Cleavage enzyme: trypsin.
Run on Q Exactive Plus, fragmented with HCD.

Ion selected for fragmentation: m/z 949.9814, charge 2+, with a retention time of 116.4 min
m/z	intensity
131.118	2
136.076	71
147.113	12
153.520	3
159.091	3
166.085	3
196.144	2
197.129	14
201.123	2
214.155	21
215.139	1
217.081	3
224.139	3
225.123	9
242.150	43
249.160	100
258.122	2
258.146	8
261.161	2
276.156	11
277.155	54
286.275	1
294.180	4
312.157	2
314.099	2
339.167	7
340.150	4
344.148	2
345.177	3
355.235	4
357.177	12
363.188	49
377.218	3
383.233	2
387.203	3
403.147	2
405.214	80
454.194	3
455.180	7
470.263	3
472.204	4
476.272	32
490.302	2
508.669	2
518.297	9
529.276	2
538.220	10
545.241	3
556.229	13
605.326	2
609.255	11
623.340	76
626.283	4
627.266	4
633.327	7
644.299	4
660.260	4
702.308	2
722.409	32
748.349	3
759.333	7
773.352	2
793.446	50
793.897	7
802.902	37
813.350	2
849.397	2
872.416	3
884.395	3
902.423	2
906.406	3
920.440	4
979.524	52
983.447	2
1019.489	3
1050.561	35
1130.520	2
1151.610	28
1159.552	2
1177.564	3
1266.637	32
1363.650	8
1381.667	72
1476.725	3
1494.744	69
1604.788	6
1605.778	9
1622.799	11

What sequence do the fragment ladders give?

Precursor neutral mass is 1897.948 Da (m/z 949.9814, charge state 2+).

y series read C-terminus first; origin at water plus a proton (19.018):
y1 147.113: +128.095 = K
y2 276.156: +129.043 = E
y3 363.188: +87.032 = S
y4 476.272: +113.084 = L/I
y5 623.340: +147.068 = F
y6 722.409: +99.069 = V
y7 793.446: +71.037 = A
y8 979.524: +186.078 = W
y9 1050.561: +71.037 = A
y10 1151.610: +101.049 = T
y11 1266.637: +115.027 = D
y12 1381.667: +115.030 = D
y13 1494.744: +113.077 = L/I
y14 1622.799: +128.055 = Q
Spacing between the final y ion and MH+: 276.16 = a gap, perhaps L/I + Y

b ions, from the N-terminus, starting at a proton (1.007):
b2 277.155: +276.148 = a gap, perhaps L/I + Y
b3 405.214: +128.059 = Q
b4 518.297: +113.083 = L/I
b5 633.327: +115.030 = D
b6 748.349: +115.022 = D
b7 849.397: +101.048 = T
b8 920.440: +71.043 = A
b10 1177.564: +257.124 = a gap, perhaps A + W, or E + K

Together the steps give [gap 276.148]QLDDTAWAVFLSEK, with each open stretch written as its mass. I and L are not distinguished.

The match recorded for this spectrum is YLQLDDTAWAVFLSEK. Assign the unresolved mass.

276.148: YL, 276.147 by calculation
Its calculated mass is 1897.946 Da, and the precursor gives 1897.948.

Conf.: 99%
Fragment ions:
147.11,y1
276.16,y2
363.19,y3
476.27,y4
623.34,y5
722.41,y6
793.45,y7
979.52,y8
1050.56,y9
1151.61,y10
1266.64,y11
1381.67,y12
1494.74,y13
1622.80,y14
277.16,b2
405.21,b3
518.30,b4
633.33,b5
748.35,b6
849.40,b7
920.44,b8
1177.56,b10
258.15,y2-H2O
345.18,y3-H2O
605.33,y5-H2O
1363.65,y12-H2O
1476.73,y13-H2O
1604.79,y14-H2O
802.90,y14-H2O 2+
387.20,b3-H2O
902.42,b8-H2O
1159.55,b10-H2O
249.16,a2
377.22,a3
490.30,a4
201.12,internal-LS
214.16,internal-LQ-CO
217.08,internal-DT
242.15,internal-LQ
258.12,internal-AW
261.16,internal-FL
344.15,internal-LDD
355.24,internal-LQL
357.18,internal-QLD
403.15,internal-DDTA
470.26,internal-LQLD
472.20,internal-QLDD
136.08,Y immonium
159.09,W immonium
1605.78,y14-H2O 13C